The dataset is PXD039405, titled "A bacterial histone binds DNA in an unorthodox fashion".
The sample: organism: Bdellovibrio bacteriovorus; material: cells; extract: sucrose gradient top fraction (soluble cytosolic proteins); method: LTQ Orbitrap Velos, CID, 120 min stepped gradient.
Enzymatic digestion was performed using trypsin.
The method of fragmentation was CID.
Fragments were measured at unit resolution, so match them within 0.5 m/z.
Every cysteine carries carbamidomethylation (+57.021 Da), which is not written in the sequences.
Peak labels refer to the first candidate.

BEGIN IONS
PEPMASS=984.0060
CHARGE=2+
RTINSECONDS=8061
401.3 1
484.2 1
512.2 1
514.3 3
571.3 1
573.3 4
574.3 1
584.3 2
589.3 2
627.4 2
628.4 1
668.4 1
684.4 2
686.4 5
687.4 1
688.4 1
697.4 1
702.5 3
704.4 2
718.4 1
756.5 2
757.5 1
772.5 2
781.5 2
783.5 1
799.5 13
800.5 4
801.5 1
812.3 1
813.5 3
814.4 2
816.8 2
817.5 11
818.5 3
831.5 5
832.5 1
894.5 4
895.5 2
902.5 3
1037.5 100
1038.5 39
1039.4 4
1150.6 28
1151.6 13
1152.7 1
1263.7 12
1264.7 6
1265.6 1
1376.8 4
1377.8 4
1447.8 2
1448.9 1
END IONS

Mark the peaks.
1037.5 y8
1038.5 y8 13C
1150.6 y9
799.5 b8-H2O
1151.6 y9 13C
1263.7 y10
817.5 b8
1264.7 y10 13C
686.4 b7-H2O
1376.8 y11
573.3 b6-H2O
1377.8 y11 13C
818.5 b8 13C
902.5 a9
704.4 b7
1447.8 y12
584.3 y4
687.4 b7-H2O 13C
697.4 y5
574.3 b6-H2O 13C
1448.9 y12 13C

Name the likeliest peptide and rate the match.
EVGSFALLIPQDLYMDR
Posterior probability: 0.99

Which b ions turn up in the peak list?
b7 and b8.

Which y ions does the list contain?
y4, y5, y8, y9, y10, y11 and y12.

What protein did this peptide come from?
Uncharacterized protein (Bd2212, Q6ML11, Bdellovibrio bacteriovorus), residues 228 to 244.